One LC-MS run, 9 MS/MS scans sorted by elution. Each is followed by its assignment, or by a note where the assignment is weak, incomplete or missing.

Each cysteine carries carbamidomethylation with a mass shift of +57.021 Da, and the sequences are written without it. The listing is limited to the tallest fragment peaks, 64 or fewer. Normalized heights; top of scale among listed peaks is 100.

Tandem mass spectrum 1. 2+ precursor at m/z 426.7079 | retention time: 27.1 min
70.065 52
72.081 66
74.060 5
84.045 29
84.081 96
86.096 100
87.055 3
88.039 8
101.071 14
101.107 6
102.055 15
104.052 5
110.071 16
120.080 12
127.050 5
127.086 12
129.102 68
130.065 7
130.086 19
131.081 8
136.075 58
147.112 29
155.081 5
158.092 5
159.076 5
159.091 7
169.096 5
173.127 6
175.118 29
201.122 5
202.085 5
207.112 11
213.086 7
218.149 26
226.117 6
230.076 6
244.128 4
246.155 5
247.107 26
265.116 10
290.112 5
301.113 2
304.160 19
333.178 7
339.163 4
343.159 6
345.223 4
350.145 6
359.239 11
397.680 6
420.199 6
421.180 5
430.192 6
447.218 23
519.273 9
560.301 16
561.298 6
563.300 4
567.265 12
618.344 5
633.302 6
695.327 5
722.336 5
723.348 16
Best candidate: EYLNDAK
Match confidence: 0.90
Modifications: none
Cleavages seen: 5 of 6
Order not fixed by the main ion series: E1-Y2
Matched peaks: [(84.045, "imm E-H2O"), (84.081, "imm K-NH3"), (86.096, "imm L/I"), (87.055, "imm N"), (88.039, "imm D"), (101.107, "imm K"), (102.055, "a1"), (129.102, "y1-H2O"), (130.086, "y1-NH3"), (136.075, "imm Y"), (147.112, "y1"), (201.122, "y2-NH3"), (218.149, "y2"), (265.116, "a2"), (301.113, "internal-NDA"), (333.178, "y3"), (343.159, "internal-LND"), (430.192, "y4-NH3"), (447.218, "y4"), (560.301, "y5")]

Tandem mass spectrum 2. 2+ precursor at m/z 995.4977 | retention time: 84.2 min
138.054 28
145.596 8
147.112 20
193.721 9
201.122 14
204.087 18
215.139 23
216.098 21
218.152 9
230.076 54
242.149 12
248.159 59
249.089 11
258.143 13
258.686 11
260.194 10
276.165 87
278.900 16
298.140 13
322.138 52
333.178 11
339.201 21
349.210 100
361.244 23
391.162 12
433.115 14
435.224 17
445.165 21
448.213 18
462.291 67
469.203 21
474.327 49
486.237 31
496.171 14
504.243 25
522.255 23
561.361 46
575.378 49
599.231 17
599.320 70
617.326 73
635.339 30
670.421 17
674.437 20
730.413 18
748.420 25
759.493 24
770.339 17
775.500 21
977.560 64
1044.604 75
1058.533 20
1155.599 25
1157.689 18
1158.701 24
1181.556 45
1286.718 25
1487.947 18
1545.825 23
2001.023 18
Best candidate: no peptide assigned

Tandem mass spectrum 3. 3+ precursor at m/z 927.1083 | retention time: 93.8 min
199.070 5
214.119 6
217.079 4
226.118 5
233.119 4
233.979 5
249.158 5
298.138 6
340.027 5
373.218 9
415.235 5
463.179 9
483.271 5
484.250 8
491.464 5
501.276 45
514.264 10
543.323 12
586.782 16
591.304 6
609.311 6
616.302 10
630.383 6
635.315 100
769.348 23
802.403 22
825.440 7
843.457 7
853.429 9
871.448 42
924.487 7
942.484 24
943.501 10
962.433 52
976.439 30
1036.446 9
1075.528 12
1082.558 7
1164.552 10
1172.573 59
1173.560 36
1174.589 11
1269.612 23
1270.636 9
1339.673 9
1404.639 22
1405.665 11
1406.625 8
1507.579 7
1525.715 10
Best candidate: unidentified

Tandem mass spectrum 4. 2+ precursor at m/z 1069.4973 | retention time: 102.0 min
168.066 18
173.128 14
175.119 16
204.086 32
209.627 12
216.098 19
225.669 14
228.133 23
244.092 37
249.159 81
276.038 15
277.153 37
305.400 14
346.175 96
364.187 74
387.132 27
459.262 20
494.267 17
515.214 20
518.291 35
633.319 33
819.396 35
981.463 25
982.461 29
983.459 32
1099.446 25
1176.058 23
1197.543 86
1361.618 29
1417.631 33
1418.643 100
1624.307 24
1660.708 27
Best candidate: no reliable match

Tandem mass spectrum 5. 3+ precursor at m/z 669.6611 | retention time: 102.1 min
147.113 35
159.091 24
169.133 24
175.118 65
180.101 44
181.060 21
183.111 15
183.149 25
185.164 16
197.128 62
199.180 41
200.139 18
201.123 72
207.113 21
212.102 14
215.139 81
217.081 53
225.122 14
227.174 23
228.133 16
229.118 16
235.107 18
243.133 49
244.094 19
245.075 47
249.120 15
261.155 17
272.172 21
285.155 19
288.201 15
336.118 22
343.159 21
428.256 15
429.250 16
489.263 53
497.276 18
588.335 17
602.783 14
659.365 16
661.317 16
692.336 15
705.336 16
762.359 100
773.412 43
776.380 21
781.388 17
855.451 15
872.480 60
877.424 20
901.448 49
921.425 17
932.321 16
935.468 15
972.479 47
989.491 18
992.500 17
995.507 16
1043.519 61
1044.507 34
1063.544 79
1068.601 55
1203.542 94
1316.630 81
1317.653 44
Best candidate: none found

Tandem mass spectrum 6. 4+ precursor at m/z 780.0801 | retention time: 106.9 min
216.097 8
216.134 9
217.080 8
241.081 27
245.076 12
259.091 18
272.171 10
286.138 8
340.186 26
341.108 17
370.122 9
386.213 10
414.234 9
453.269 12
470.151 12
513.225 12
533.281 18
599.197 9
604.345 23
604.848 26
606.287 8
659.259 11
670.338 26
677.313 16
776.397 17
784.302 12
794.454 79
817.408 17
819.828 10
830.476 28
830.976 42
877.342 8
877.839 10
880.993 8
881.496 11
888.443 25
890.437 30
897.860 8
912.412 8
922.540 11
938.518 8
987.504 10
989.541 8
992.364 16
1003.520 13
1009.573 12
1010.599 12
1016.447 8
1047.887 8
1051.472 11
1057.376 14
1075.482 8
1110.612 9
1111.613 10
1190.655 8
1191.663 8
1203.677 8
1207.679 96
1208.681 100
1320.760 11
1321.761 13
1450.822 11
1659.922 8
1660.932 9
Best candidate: no confident match

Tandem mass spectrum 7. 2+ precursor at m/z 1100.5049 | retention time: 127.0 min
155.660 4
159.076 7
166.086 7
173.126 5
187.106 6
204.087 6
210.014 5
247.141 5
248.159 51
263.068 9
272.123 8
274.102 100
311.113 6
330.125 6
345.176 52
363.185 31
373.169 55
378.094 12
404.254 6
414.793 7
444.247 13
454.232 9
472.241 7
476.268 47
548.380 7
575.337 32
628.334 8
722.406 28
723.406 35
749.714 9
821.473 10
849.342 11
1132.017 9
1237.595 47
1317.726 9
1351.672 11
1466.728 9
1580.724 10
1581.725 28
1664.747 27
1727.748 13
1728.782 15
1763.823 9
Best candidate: unassigned

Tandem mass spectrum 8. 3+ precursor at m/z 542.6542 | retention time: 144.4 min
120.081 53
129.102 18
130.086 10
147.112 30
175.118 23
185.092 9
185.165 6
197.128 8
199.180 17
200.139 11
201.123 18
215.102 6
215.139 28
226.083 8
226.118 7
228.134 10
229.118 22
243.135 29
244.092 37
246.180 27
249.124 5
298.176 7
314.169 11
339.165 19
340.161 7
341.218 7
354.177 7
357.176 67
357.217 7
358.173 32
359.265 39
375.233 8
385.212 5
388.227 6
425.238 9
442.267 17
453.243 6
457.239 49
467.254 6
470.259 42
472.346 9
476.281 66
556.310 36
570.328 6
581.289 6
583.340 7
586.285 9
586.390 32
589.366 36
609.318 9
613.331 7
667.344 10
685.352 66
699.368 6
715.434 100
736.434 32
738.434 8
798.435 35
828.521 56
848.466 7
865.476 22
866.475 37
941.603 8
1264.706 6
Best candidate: no confident match

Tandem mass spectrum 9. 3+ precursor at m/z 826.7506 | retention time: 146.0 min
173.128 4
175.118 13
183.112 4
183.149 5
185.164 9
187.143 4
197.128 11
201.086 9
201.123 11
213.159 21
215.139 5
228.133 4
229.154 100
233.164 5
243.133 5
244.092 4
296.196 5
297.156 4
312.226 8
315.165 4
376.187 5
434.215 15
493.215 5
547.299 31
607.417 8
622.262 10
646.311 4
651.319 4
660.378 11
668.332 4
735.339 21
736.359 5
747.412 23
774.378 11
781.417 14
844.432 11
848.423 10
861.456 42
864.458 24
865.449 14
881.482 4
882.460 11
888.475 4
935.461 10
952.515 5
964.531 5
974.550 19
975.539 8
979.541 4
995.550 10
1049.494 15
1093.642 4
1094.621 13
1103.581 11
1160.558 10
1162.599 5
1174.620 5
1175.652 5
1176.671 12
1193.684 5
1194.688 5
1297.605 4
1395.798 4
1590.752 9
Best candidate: not identified

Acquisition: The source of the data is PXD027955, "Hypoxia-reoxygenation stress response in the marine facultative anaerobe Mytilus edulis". Sample source (organism): Mytilus edulis. Sample details: material: digestive gland mitochondria; extract: phosphoprotein enrichment; treatment: hypoxia-reoxygenation (10 min anoxia, 15 min reoxygenation). Proteins were subjected to digestion with trypsin. Note that the instrument was Q Exactive.